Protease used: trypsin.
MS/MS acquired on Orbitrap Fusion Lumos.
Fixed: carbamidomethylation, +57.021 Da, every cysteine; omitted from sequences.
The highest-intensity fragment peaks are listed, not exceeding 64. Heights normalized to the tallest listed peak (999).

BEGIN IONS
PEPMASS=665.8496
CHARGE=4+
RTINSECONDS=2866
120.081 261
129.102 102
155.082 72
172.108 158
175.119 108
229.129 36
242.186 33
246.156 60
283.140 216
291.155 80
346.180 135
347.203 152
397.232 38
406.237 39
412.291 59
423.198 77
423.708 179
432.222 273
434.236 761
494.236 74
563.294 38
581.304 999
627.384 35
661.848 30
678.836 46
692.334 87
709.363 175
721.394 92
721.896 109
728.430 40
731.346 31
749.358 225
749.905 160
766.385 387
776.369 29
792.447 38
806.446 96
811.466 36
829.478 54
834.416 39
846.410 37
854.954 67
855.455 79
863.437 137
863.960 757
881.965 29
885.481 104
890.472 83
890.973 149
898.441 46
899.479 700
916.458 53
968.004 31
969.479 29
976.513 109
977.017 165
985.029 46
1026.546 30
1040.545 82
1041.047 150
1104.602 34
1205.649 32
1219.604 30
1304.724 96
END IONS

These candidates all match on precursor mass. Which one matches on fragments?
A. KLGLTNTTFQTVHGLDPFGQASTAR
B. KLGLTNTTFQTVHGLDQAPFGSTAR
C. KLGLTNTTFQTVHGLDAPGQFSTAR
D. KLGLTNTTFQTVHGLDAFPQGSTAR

C, peptide KLGLTNTTFQTVHGLDAPGQFSTAR.

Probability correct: 99%
Fragment assignments: 120.081 [Imm-F], 155.082 [int. PG], 175.119 [y1], 229.129 [y2-NH3], 242.186 [b2], 246.156 [y2], 283.140 [int. PGQ], 291.155 [y5(2+)], 346.180 [y6-H2O(2+)], 347.203 [y3], 406.237 [b8-H2O(2+)], 412.291 [b4], 423.198 [int. HGLD], 423.708 [y8-NH3(2+)], 432.222 [y8(2+)], 434.236 [y4], 563.294 [y5-H2O], 581.304 [y5], 627.384 [b6], 678.836 [y13(2+)], 692.334 [y6-NH3], 709.363 [y6], 721.394 [b13(2+)], 721.896 [b13(2+) iso1], 728.430 [b7], 749.358 [y7-NH3], 749.905 [b14(2+)], 766.385 [y7], 806.446 [b15(2+)], 811.466 [b8-H2O], 829.478 [b8], 834.416 [y16-NH3(2+)], 846.410 [y8-NH3], 854.954 [b16-H2O(2+)], 855.455 [b16-NH3(2+)], 863.437 [y8], 863.960 [b16(2+)], 890.472 [b17-H2O(2+)], 890.973 [b17-NH3(2+)], 899.479 [b17(2+)], 916.458 [y17(2+)], 968.004 [b19-NH3(2+)], 976.513 [b19(2+)], 977.017 [b19(2+) iso1], 1040.545 [b20(2+)], 1041.047 [b20(2+) iso1], 1104.602 [b10], 1205.649 [b11], 1219.604 [y12], 1304.724 [b12]